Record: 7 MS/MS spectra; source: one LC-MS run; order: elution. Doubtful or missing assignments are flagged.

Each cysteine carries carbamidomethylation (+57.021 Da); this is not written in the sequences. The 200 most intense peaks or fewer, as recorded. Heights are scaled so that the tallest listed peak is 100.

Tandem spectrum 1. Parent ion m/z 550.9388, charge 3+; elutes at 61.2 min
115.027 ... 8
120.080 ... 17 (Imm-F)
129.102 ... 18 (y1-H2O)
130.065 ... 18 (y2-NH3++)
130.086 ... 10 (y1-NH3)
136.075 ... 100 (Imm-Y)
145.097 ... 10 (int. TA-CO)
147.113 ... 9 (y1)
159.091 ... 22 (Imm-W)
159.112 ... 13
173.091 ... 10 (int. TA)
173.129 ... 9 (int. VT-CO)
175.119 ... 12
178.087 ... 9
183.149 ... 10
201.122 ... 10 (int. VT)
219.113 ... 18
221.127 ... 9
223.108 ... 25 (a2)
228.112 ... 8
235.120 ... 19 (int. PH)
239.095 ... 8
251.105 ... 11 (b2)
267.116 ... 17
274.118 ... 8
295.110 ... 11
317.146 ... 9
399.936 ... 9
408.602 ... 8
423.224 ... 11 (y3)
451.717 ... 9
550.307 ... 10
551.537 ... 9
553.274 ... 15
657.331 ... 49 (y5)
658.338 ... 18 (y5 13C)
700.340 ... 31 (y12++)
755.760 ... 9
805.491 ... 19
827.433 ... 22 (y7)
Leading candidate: YSVTADWGLPHFEK selected as M+1 [moderate, 80%] / something else [very low, 20%]

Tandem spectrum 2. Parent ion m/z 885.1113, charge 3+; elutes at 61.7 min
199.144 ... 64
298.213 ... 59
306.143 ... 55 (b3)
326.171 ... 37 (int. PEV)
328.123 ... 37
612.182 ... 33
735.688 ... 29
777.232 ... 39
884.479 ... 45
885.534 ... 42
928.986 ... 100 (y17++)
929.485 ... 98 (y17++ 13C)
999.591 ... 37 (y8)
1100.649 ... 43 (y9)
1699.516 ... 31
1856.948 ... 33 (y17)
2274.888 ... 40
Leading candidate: SAFLM[Oxidation]TEPEVASSDATNIQLDIKR selected as M+1 [low, 60%] / something else [low, 40%]

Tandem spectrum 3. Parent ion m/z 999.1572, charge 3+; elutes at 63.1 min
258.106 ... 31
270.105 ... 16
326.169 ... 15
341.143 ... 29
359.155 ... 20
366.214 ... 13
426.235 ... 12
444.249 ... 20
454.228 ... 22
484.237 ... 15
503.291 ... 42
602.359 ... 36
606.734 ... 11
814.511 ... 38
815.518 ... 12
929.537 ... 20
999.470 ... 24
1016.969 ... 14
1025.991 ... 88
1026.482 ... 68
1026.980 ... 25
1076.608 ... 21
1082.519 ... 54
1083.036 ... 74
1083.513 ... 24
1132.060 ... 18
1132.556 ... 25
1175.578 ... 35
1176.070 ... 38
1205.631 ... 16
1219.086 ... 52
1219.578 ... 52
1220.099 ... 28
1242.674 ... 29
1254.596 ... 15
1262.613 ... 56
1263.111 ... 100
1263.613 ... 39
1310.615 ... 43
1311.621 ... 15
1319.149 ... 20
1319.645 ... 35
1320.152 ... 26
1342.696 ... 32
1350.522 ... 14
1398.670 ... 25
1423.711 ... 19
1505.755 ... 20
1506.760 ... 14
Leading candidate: unidentified

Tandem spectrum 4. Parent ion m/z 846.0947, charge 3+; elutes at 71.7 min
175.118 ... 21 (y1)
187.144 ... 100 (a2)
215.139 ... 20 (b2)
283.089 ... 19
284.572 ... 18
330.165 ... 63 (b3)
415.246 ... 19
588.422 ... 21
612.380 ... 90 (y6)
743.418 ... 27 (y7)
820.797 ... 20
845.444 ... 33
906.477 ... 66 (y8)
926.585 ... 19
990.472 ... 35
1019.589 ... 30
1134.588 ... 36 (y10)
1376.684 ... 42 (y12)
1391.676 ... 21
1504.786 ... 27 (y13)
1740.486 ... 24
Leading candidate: TLDLASSDEVKNQDIYMPLGGLR selected as M+1 [high, 90%]
Calculated mass: 2534.2687 Da | Matched intensity: 65%

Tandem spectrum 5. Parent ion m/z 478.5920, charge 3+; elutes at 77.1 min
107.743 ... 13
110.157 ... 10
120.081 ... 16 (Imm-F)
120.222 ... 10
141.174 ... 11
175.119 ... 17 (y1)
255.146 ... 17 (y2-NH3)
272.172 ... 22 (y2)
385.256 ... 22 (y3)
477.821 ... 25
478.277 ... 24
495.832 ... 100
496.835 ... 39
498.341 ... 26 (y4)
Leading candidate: WLSFANSELLPR selected as M+1 [high, 90%]
Calculated mass: 1431.7510 Da | Matched intensity: 34%

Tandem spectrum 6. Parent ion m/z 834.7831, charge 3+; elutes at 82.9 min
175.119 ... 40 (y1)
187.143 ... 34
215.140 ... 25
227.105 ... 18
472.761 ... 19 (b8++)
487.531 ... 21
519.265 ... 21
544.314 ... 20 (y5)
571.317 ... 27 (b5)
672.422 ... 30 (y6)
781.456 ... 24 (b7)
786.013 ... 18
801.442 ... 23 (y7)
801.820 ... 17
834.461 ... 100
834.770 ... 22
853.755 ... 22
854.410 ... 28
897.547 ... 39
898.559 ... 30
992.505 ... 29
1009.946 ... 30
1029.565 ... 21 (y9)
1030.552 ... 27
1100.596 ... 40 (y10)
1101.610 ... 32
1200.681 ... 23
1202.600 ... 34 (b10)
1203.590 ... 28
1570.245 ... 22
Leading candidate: SRDVLPLYEEVVAEVEKLNAAR selected as M+2 [high, 90%]
Calculated mass: 2499.3333 Da | Matched intensity: 32%

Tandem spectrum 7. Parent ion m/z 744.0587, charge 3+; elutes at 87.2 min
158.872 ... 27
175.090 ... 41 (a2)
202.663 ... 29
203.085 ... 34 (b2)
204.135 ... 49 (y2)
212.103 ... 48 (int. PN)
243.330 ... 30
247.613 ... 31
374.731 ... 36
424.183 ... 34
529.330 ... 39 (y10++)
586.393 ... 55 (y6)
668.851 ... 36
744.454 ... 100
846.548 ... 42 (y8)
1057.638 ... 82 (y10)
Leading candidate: MAEYSVTTAFAPNFLVALVGK selected as M+1 [high, 90%]
Calculated mass: 2228.1551 Da | Matched intensity: 55%

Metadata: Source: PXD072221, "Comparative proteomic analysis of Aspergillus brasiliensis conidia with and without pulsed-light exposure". The sample derives from Aspergillus brasiliensis CBS 101740. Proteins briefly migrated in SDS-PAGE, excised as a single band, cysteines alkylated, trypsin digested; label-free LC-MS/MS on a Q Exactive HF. The proteins were cleaved with trypsin. Note that the instrument was Q Exactive HF.